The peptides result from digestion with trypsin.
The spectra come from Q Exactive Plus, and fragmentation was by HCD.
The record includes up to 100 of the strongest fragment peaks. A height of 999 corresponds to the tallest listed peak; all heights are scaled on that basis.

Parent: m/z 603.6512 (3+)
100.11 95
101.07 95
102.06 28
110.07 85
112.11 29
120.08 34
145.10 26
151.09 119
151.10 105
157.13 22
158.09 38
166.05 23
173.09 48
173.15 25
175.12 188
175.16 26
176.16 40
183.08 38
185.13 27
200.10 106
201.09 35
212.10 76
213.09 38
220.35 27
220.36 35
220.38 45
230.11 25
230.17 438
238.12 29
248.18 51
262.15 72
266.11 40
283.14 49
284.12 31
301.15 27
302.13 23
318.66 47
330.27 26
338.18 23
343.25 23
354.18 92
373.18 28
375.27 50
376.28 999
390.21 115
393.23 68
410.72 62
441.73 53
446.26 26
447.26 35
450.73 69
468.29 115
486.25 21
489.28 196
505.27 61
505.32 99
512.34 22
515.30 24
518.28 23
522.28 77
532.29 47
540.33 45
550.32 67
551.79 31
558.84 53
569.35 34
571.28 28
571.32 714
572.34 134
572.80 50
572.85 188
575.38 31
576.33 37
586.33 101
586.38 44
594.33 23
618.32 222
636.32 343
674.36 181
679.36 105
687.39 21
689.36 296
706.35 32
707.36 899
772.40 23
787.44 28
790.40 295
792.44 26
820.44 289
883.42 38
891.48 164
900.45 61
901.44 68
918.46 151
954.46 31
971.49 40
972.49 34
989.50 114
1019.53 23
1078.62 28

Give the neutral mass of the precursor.
Neutral mass = 3 × (m/z − 1.00728) = 1807.932 Da.

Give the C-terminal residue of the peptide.
Residue: arginine (R).

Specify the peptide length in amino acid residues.
14 amino acid residues.

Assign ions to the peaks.
imm. Q = 101.07, imm. E = 102.06, int. TA-CO = 145.10, int. AL-CO = 157.13, y1-NH3 = 158.09, int. TA = 173.09, y1 = 175.12, int. AE-H2O = 183.08, int. AL = 185.13, int. AQ = 200.10, int. AE = 201.09, int. QT-H2O = 212.10, int. QT = 230.11, intact tag = 230.17, y2 = 262.15, int. TAE-H2O = 284.12, y5-NH3 2+ = 301.15, int. TAE = 302.13, y3-NH3 = 373.18, y3 = 390.21, b1 = 393.23, y8-H2O 2+ = 450.73, y9-H2O 2+ = 486.25, y4 = 489.28, b2 = 522.28, y5 = 618.32, b3 = 636.32, a4 = 679.36, y6 = 689.36, b4 = 707.36, y7-H2O = 772.40, y7 = 790.40, b5 = 820.44, b6 = 891.48, y8-H2O = 900.45, y8-NH3 = 901.44, y8 = 918.46, y9-H2O = 971.49, y9 = 989.50, b7 = 1019.53

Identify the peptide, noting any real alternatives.
[+229.1629]-YENALAQTAEVQSR [very high]

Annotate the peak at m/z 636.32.
Ion b3 is the peak at m/z 636.32: the first 3 residues (YEN), charge 1+.

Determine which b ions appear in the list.
b1, b2, b3, b4, b5, b6 and b7.

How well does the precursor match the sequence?
Compared with the calculated m/z (603.6495), the error amounts to +2.8 ppm.

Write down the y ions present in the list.
y1, y2, y3, y4, y5, y6, y7, y8 and y9.